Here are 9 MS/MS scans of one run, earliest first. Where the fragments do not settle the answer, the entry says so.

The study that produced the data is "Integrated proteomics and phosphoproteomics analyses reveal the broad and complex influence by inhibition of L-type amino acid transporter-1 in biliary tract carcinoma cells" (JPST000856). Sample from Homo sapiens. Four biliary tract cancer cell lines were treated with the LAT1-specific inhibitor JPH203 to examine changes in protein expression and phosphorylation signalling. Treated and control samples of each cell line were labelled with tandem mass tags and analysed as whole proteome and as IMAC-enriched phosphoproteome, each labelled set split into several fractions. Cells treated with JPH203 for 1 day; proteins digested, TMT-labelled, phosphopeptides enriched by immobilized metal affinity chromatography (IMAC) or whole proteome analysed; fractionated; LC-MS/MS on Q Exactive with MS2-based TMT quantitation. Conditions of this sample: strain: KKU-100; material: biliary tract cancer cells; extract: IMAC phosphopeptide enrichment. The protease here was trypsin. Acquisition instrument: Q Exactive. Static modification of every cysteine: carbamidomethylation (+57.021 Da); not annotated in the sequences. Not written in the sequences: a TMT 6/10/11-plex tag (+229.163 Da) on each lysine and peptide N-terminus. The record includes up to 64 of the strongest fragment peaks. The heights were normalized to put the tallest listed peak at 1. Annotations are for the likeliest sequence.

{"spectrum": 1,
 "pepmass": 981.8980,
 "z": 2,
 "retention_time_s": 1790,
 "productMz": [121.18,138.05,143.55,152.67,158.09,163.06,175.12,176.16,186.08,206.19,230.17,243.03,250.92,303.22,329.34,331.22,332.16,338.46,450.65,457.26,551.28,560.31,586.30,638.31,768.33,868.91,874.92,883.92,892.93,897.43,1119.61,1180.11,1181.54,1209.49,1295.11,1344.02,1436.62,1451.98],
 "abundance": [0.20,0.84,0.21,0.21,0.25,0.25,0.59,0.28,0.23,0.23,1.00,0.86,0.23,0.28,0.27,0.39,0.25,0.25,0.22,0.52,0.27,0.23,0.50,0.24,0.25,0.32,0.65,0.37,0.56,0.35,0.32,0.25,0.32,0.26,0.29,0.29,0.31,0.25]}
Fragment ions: 230.17 = cleaved tag | 175.12 = y1 | 457.26 = b3-H3PO4 | 586.30 = b4-H3PO4 | 331.22 = b1 | 897.43 = y9 | 1181.54 = y12-H3PO4 | 303.22 = a1 | 551.28 = y5 | 332.16 = y3-NH3 | 158.09 = y1-NH3 | 638.31 = y6
Plausible peptides:
#1 TGS(+79.97)ESS(+79.97)QTGTSTTSSR (55%)
#2 TGS(+79.97)ES(+79.97)SQTGTSTTSSR (30%)

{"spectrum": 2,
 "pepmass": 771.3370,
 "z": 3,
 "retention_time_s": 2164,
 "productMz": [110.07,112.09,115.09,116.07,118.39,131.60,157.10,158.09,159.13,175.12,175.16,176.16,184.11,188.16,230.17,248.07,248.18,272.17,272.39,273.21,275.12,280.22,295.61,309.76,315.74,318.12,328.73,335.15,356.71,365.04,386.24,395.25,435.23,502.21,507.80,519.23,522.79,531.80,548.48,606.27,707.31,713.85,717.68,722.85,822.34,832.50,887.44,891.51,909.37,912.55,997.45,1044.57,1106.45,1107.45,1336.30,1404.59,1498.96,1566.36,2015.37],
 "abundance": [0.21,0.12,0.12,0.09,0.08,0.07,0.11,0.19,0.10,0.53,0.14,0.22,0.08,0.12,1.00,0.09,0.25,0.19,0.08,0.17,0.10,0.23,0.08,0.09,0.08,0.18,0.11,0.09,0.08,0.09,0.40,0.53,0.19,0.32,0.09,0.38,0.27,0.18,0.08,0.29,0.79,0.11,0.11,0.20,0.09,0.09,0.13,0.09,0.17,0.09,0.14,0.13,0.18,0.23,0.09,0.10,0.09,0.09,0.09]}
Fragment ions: 230.17 = cleaved tag | 707.31 = y6 | 175.12 = y1 | 386.24 = b3-H3PO4^2 | 519.23 = y4 | 502.21 = y4-NH3 | 606.27 = y5 | 522.79 = b6-H3PO4^2 | 1107.45 = y10-CH4SO M+1 | 435.23 = b3^2 | 158.09 = y1-NH3 | 1106.45 = y10-CH4SO | 318.12 = y2-NH3 | 909.37 = y8 | 1044.57 = b6-H3PO4 | 112.09 = imm. R-NH3 | 328.73 = b2-H3PO4^2 | 822.34 = y7 | 335.15 = y2
Plausible peptides:
#1 KS(+79.97)DASDM(+15.99)NSDTSPSCR (98%)

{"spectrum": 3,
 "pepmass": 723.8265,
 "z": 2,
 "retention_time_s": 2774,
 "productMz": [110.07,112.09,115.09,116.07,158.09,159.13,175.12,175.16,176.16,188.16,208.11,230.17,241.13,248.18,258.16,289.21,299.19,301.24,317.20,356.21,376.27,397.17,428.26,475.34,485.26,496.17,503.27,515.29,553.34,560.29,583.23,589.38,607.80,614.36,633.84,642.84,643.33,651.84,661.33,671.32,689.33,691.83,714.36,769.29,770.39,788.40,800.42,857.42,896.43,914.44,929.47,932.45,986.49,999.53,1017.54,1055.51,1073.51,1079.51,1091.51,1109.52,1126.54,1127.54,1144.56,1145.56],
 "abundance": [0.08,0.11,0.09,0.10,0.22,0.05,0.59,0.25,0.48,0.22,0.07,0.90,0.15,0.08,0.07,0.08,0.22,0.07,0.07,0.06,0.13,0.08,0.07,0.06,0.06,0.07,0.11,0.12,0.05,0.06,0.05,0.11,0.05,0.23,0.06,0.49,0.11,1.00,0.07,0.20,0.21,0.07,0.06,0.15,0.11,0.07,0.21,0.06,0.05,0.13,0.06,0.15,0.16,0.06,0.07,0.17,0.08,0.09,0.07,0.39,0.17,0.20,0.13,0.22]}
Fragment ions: 230.17 = cleaved tag | 175.12 = y1 | 614.36 = y6-CH4SO | 158.09 = y1-NH3 | 800.42 = y8-CH4SO | 671.32 = b5-H3PO4 | 986.49 = y10-CH4SO | 769.29 = b5 | 914.44 = b8-H3PO4 | 515.29 = y5-CH4SO | 112.09 = imm. R-NH3 | 770.39 = b6-H3PO4 | 397.17 = b1 | 428.26 = y4-CH4SO | 661.33 = y6-NH3 | 691.83 = p-CH4SO^2 | 258.16 = y2-CH4SO | 485.26 = b3-H3PO4 | 857.42 = b7-H3PO4 | 929.47 = y9-CH4SO | 356.21 = b2-H3PO4 | 583.23 = b3
Plausible peptides:
#1 S(+79.97)GEGEVSGLM(+15.99)R (75%)
#2 SGEGEVS(+79.97)GLM(+15.99)R (25%)

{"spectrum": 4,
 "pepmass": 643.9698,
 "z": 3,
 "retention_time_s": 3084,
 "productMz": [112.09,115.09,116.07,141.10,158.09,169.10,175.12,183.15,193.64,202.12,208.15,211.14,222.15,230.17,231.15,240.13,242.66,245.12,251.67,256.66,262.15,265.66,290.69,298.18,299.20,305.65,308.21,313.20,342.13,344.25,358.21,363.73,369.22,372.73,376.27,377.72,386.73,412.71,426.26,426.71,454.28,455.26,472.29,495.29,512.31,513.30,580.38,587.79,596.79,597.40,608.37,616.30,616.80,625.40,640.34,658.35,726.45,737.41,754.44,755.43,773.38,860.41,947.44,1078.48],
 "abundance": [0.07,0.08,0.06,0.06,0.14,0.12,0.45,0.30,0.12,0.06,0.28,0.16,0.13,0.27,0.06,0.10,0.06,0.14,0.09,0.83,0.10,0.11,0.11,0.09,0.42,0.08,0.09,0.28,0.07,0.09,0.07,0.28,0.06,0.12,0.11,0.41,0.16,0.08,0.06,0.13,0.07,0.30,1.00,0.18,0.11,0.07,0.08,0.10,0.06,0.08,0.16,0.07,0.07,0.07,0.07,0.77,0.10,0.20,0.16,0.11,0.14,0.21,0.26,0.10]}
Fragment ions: 472.29 = y4 | 256.66 = b3-H3PO4^2 | 658.35 = y6 | 175.12 = y1 | 377.72 = b5-H3PO4^2 | 183.15 = internal-PL-CO | 455.26 = y4-NH3 | 313.20 = b4-H3PO4^2 | 230.17 = cleaved tag | 947.44 = y9 | 860.41 = y8 | 211.14 = internal-PL | 754.44 = b5-H3PO4 | 773.38 = y7 | 245.12 = y2-NH3 | 158.09 = y1-NH3 | 426.71 = b5^2 | 222.15 = b2^2 | 193.64 = b1^2 | 512.31 = b3-H3PO4 | 1078.48 = y10 | 262.15 = y2 | 587.79 = b9-H3PO4^2 | 298.18 = internal-PLS | 305.65 = b3^2 | 454.28 = y4-H2O | 625.40 = b4-H3PO4 | 616.80 = b10-H3PO4^2 M+1 | 616.30 = b10-H3PO4^2 | 640.34 = y6-H2O | 358.21 = y3-NH3 | 112.09 = imm. R-NH3 | 426.26 = b2-NH3
Plausible peptides:
#1 RGS(+79.97)LEMSSDGEPLSR (99%)

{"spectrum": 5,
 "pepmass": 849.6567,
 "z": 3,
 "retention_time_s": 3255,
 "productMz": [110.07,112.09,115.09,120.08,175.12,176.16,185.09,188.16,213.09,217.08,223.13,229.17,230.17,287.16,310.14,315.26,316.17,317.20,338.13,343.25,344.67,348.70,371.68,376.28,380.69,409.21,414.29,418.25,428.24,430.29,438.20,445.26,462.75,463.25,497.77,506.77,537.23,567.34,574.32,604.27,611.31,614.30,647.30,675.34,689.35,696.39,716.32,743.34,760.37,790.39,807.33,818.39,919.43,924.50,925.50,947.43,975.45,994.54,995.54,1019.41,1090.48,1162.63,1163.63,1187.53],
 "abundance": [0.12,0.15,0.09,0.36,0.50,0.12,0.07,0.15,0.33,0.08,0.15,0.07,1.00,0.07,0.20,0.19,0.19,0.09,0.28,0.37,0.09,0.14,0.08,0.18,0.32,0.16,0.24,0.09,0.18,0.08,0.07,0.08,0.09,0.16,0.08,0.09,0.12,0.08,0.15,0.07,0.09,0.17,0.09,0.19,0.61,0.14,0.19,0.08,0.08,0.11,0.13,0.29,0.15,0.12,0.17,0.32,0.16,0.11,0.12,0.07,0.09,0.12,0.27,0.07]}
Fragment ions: 230.17 = cleaved tag | 689.35 = b4 | 175.12 = y1 | 343.25 = b1 | 120.08 = imm. F | 947.43 = b6 | 380.69 = y7^2 | 818.39 = b5 | 414.29 = b2 | 315.26 = a1 | 316.17 = y6^2 | 428.24 = y4-NH3 | 614.30 = y6-NH3 | 112.09 = imm. R-NH3 | 223.13 = y4^2 | 919.43 = a6 | 574.32 = b3 | 537.23 = y10-H3PO4^2 | 790.39 = a5 | 760.37 = y7 | 445.26 = y4 | 743.34 = y7-NH3 | 371.68 = y7-H2O^2 | 438.20 = y8^2
Plausible peptides:
#1 IACDEEFS(+79.97)DS(+79.97)EDEGEGGRR (99%)

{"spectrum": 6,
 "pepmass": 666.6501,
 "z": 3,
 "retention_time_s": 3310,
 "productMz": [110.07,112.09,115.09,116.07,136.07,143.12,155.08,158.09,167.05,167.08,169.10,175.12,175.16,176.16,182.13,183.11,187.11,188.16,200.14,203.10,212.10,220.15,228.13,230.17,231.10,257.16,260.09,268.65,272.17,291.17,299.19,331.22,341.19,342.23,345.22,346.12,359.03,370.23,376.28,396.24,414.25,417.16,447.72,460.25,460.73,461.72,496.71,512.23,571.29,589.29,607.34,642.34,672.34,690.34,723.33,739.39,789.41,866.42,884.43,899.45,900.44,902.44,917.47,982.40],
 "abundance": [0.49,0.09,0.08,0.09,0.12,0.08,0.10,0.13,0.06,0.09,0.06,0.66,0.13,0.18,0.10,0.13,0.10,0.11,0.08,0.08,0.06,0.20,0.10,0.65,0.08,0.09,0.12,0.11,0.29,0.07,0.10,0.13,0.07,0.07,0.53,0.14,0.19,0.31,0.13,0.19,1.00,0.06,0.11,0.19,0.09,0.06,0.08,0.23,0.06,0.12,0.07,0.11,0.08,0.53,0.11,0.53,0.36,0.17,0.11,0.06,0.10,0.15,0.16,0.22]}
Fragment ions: 414.25 = b2-H3PO4 | 175.12 = y1 | 230.17 = cleaved tag | 345.22 = y3 | 690.34 = y6 | 789.41 = y7 | 512.23 = b2 | 982.40 = b7 | 460.25 = y4 | 917.47 = y8 | 346.12 = internal-TED | 158.09 = y1-NH3 | 331.22 = b1 | 589.29 = y5 | 260.09 = internal-SGD | 723.33 = b4 | 884.43 = b7-H3PO4 | 900.44 = y8-NH3 | 228.13 = internal-VQ | 257.16 = y2-NH3 | 112.09 = imm. R-NH3 | 231.10 = internal-TE | 203.10 = internal-TE-CO | 200.14 = internal-VQ-CO | 672.34 = y6-H2O | 212.10 = internal-PN | 899.45 = y8-H2O | 417.16 = internal-TEDA
Plausible peptides:
#1 TT(+79.97)PNSGDVQVTEDAVR (98%)

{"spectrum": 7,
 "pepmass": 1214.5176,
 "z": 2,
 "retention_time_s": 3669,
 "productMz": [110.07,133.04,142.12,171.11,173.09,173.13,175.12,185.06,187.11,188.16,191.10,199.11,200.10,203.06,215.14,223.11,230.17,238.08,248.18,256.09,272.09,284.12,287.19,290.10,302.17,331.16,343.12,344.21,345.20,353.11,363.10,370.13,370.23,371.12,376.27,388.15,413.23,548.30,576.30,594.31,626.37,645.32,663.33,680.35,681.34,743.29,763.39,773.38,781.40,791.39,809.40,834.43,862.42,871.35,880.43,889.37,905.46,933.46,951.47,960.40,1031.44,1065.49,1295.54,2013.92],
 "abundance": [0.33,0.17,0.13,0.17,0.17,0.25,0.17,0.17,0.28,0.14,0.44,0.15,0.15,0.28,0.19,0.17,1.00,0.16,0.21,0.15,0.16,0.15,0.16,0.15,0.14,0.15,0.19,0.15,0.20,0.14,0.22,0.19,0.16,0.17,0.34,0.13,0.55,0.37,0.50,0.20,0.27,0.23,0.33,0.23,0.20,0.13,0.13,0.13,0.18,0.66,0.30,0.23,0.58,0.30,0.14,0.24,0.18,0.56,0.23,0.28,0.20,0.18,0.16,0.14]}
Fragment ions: 230.17 = cleaved tag | 791.39 = b6-H3PO4 | 862.42 = b7-H3PO4 | 933.46 = b8-H3PO4 | 413.23 = b3-H3PO4 | 576.30 = b4-H3PO4 | 191.10 = y2 | 663.33 = b5-H3PO4 | 871.35 = b6-H2O | 960.40 = b7 | 889.37 = b6 | 363.10 = internal-CSD | 1031.44 = b8 | 133.04 = imm. C(cam) | 173.09 = y2-H2O | 272.09 = internal-SDS-H2O | 1295.54 = b11-H3PO4 | 287.19 = b1 | 290.10 = internal-SDS | 344.21 = b2 | 302.17 = internal-SLT | 388.15 = internal-QGSD | 743.29 = b5-H2O
Plausible peptides:
#1 GGS(+79.97)YSQAACSDSAQGSDVSLTA (90%)

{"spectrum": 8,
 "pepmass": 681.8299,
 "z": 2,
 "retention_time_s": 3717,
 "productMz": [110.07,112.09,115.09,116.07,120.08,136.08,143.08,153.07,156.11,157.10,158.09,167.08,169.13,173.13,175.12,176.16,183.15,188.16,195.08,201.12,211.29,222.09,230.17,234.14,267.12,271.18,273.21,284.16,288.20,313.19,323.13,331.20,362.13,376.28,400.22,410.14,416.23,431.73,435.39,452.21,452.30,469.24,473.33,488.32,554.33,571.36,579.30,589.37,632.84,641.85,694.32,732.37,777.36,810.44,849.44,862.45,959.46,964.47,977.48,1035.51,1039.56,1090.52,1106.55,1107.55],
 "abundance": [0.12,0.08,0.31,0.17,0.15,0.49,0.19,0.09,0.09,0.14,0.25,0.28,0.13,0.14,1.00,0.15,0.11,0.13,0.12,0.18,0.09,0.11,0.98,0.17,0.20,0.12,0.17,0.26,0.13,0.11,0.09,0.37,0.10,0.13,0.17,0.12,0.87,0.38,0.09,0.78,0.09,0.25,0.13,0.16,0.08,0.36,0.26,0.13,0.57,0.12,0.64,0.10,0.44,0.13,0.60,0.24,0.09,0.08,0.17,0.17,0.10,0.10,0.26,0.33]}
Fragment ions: 175.12 = y1 | 230.17 = cleaved tag | 416.23 = b2 | 694.32 = b4 | 849.44 = y7-H3PO4 | 632.84 = p-H3PO4^2 | 136.08 = imm. Y | 777.36 = b5-H3PO4 | 571.36 = y5-H3PO4 | 579.30 = b3 | 158.09 = y1-NH3 | 201.12 = internal-LS | 977.48 = b7-H3PO4 | 273.21 = a1 | 488.32 = y4 | 173.13 = internal-LS-CO | 288.20 = y2 | 271.18 = y2-NH3 | 964.47 = y8-H3PO4 | 112.09 = imm. R-NH3
Plausible peptides:
#1 ADYDT(+79.97)LSLR (90%)
#2 ADYDTLS(+79.97)LR (10%)

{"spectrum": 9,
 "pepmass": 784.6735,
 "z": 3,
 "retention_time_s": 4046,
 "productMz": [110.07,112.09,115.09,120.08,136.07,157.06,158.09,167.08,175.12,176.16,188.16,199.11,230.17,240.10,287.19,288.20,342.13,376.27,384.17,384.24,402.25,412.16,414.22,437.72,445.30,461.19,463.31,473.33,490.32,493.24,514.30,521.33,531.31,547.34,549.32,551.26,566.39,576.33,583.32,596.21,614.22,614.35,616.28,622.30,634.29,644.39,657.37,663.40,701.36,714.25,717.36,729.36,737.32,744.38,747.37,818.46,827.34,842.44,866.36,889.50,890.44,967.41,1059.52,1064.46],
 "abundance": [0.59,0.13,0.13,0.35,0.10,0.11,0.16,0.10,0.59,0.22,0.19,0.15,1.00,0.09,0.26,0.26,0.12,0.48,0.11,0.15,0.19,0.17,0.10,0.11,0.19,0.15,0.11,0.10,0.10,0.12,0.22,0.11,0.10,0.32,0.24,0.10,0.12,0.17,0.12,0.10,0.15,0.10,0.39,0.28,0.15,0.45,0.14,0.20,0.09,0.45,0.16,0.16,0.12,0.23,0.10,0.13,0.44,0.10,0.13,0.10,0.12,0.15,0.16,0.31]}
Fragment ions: 230.17 = cleaved tag | 175.12 = y1 | 714.25 = b4 | 827.34 = b5 | 616.28 = b4-H3PO4 | 1064.46 = y10 | 622.30 = y6 | 729.36 = b5-H3PO4 | 158.09 = y1-NH3 | 967.41 = y9 | 112.09 = imm. R-NH3 | 866.36 = y8 | 737.32 = y7 | 551.26 = y5 | 842.44 = b6-H3PO4 | 414.22 = b2-H2O
Plausible peptides:
#1 SDS(+79.97)DLLTCSPTEDATMGSR (50%)
#2 S(+79.97)DSDLLTCSPTEDATMGSR (40%)